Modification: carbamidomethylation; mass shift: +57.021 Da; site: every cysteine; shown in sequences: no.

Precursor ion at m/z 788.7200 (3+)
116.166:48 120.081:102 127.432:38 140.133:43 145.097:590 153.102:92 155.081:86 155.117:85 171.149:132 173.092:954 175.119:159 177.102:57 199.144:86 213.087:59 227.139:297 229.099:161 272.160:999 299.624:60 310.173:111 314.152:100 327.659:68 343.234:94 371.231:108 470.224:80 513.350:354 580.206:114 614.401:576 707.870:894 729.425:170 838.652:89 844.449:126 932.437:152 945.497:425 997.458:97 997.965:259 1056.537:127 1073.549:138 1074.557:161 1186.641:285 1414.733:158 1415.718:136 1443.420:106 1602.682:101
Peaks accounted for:
120.081 F immonium
145.097 a2+
155.081 b2-H2O+
171.149 int VV-CO
173.092 b2+
175.119 y1+
199.144 int VV
213.087 int DP
229.099 int PM
272.160 b3+
343.234 a4+
371.231 b4+
513.350 y4+
614.401 y5+
707.870 y12++
729.425 y6+
844.449 y7+
945.497 y8+
1056.537 y9-NH3+
1073.549 y9+
1074.557 y9+ iso1
1186.641 y10+
1414.733 y12+
Candidate: TAVVMGFEDPMLQTDDTPIKR
Conf.: 99%
Chemical formula: C102H166N26O34S2 | Theoretical neutral mass: 2363.1501 Da | Error: -5.0 ppm | Residues the ladder does not order: T1-A2, M5-D9, P10-M11, P18-K20

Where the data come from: Sample: Homo sapiens. Tandem mass spectra were obtained by HCD.